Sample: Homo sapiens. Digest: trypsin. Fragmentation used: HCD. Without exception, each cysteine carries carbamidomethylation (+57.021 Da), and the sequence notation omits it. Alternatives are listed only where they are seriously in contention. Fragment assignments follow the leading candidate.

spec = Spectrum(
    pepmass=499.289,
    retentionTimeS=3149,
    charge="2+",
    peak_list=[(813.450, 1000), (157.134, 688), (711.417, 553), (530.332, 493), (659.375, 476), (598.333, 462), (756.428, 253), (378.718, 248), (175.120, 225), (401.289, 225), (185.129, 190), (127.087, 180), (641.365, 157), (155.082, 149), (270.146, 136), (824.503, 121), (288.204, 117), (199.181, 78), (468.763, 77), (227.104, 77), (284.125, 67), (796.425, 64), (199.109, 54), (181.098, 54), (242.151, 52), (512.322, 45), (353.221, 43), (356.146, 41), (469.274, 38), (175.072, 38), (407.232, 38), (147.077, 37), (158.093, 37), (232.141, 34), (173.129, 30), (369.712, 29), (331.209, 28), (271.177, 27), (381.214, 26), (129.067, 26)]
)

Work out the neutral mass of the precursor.
Taking the proton mass 1.00728 off the m/z and then multiplying by 2 gives 996.563 Da.

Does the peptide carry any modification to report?
The answer is yes: deamidation on Q6.

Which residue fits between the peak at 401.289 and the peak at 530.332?
It works out to 129.043, which fits glutamine (Q) with deamidation (residue mass 129.043).

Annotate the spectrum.
175.120 is y1 +R; 288.204 is y2 +L; 401.289 is y3 +L; 530.332 is y4 +Q(deam); 659.375 is y5 +E; 756.428 is y6 +P; 378.718 is y6^2+; 813.450 is y7 +G; 407.232 is y7^2+; 185.129 is b2 +AL; 242.151 is b3 +G; 158.093 is y1-17; 271.177 is y2-17; 512.322 is y4-18; 641.365 is y5-18; 369.712 is y6-18^2+; 796.425 is y7-17; 157.134 is a2; 127.087 is internal GP-28; 155.082 is internal GP; 199.109 is internal PE-28; 227.104 is internal PE; 284.125 is internal GPE; 356.146 is internal PEQ(deam)

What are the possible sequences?
ALGPEQ(deam)LLR
Confidence: 0.99

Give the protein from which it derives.
Guanine nucleotide-binding protein-like 1 (GNL1, P36915), residues 284 to 292.

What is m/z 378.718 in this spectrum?
The ion y6^2+ gives the peak at m/z 378.718; it corresponds to the last 6 residues (PEQLLR), charge 2+.

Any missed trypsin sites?
It has none.

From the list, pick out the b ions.
b2 and b3.